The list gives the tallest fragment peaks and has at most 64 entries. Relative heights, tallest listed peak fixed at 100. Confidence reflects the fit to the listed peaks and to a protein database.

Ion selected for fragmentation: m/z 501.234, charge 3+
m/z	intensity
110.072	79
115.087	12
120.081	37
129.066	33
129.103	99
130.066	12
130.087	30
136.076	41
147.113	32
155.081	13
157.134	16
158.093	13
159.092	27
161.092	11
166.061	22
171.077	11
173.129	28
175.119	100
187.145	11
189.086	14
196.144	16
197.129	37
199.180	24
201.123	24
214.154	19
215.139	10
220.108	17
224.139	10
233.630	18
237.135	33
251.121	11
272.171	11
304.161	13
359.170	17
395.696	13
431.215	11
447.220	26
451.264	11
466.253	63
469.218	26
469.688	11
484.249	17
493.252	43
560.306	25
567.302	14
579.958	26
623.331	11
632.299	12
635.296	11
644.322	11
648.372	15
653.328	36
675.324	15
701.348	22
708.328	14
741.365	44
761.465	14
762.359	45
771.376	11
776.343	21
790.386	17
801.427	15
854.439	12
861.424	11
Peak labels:
175.12 → y1 +R
466.25 → y4 +PGH
233.63 → y4^2+
567.30 → y5 +T
741.37 → y7 +SS
158.09 → y1-NH3
359.17 → int(TWA)
110.07 → immonium H
159.09 → immonium W
Ranked matches:
- EC[Carbamidomethyl]TWAISSTPGHR: 0.90
Backbone bonds with an ion: 4 of 12; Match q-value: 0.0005; Observed mass: 1500.680 Da

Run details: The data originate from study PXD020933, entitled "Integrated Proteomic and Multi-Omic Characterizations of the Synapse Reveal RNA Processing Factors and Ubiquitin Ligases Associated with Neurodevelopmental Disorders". Organisms in this study: Homo sapiens and Mus musculus. The sample: strain: hiPSC-derived induced neurons; material: induced neurons; time: 3 weeks; extract: postsynaptic density fraction. Proteins were cut into peptides with trypsin. Which instrument and fragmentation? Q Exactive and HCD.